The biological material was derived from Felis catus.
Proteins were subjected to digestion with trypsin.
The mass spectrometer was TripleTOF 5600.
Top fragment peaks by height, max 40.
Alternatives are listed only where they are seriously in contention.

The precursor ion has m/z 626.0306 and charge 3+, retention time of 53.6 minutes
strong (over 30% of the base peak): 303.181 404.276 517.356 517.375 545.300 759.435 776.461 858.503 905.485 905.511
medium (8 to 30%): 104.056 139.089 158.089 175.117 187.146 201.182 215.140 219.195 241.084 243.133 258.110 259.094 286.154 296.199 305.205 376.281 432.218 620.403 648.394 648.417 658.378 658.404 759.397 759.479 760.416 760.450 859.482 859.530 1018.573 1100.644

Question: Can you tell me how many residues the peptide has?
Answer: Number of residues: 13.

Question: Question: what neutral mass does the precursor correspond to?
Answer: Subtract 1.00728 from the m/z and multiply the result by 3: 1875.070 Da.

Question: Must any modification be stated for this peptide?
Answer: Affirmative: an iTRAQ 8-plex tag on the N-terminus.

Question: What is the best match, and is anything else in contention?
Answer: [iTRAQ8plex]-VLMQELVTLIEQR [almost certain, 99%]

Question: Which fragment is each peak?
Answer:
158.089	y1-NH3
175.117	y1
243.133	int(EL)
286.154	y2-NH3
303.181	y2
376.281	a1
404.276	b1
432.218	y3
517.356	b2
545.300	y4
620.403	a3
648.394	b3
658.378	y5
759.435	y6
776.461	b4
858.503	y7
905.511	b5
1018.573	b6
1100.644	y9

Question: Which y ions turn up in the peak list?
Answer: y1, y2, y3, y4, y5, y6, y7 and y9.

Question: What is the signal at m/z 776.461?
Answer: The peak at m/z 776.461 comes from b4, that is, the first 4 residues (VLMQ), charge 1+.

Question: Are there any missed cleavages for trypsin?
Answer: No site was missed.

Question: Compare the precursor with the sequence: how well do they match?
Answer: Referenced to the computed m/z of 626.0342, the error is -5.7 ppm.